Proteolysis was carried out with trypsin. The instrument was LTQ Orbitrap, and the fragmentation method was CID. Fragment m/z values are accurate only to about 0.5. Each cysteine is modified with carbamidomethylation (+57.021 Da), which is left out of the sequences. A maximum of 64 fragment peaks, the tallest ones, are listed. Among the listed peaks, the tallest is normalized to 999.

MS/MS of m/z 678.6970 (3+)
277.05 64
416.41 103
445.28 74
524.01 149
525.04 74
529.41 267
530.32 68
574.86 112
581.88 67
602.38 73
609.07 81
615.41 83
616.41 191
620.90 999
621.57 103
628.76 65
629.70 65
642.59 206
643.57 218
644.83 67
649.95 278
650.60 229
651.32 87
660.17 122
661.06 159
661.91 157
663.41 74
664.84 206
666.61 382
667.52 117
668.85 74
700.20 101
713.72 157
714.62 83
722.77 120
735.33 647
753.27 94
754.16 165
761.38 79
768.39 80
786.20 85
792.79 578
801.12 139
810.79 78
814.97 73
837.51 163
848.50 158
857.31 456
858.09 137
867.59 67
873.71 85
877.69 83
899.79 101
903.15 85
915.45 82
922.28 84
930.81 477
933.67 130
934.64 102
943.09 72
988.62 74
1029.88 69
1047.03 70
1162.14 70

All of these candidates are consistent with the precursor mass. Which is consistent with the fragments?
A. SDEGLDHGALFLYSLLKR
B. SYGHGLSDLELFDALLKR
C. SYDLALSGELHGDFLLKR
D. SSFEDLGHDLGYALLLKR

The peptide is SSFEDLGHDLGYALLLKR (D). b and y ions matched to peaks: 7 for A, 10 for B, 7 for C and 17 for D.

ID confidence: very strong
Fragment annotation:
- 416.41: y3+
- 529.41: y4+
- 642.59: y5+
- 713.72: y6+
- 933.67: y8+
- 524.01: y9++
- 735.33: y13++
- 792.79: y14++
- 857.31: y15++
- 988.62: b9+
- 801.12: b15-H2O++
- 620.90: y16+++ or b17+++
- 649.95: y11++ or y17+++
- 930.81: y16++ or b17++
- 530.32: y4+ M+1
- 714.62: y6+ M+1